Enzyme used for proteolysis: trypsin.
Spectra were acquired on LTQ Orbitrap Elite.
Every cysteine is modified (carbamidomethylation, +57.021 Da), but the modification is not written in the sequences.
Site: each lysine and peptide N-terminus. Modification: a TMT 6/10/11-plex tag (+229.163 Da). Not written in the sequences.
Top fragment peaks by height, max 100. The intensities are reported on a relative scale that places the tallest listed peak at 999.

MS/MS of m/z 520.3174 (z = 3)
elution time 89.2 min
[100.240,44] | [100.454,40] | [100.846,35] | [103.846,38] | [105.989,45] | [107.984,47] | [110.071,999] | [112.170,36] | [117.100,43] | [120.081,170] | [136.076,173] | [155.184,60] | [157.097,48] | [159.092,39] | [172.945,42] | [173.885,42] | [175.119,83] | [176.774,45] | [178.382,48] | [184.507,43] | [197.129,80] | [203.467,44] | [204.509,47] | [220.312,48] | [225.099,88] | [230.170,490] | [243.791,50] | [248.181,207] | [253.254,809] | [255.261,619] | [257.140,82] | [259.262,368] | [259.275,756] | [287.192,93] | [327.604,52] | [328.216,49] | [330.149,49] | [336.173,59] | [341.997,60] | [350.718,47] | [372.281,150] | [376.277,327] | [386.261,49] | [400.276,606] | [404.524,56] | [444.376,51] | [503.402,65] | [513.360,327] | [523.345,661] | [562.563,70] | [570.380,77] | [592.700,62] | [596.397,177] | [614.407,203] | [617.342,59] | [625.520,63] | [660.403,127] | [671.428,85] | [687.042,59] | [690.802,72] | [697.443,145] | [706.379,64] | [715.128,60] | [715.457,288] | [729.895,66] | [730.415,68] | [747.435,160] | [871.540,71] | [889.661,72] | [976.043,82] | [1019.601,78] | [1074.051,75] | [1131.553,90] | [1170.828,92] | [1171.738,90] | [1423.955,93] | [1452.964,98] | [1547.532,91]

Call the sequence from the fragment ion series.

The neutral mass calculated from the precursor m/z 520.3174 and charge 3+ is 1557.930 Da.

y series from the C-terminal end, starting value H2O + H+ (19.018):
y1 376.277: +357.259 = K(+229.16)
y2 523.345: +147.068 = F
y3 660.403: +137.058 = H
y4 747.435: +87.032 = S
Final y -> MH+: 811.50 = a stretch of undetermined residues

Series: b; read from: N-terminus; start: a proton (1.007):
b1 287.192: +286.185 = G with the terminal +229.16
b2 400.276: +113.084 = L/I
b3 513.360: +113.084 = L/I
b4 614.407: +101.047 = T
b5 715.457: +101.050 = T

Joining the ladders at b 715.457 and y 747.435: 97.05 = P

The sequence assigned to this spectrum is GIITTPSHFK, and its computed mass is 1557.928 Da. The mass differences alone cannot distinguish L from I.

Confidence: secure
Annotation: 110.071 -> immonium H; 523.345 -> y2+; 400.276 -> b2+; 230.170 -> intact tag; 513.360 -> b3+; 376.277 -> y1+; 715.457 -> b5+; 614.407 -> b4+; 596.397 -> b4-H2O+; 120.081 -> immonium F; 747.435 -> y4+; 372.281 -> a2+; 697.443 -> b5-H2O+; 660.403 -> y3+; 287.192 -> b1+; 730.415 -> y4-NH3+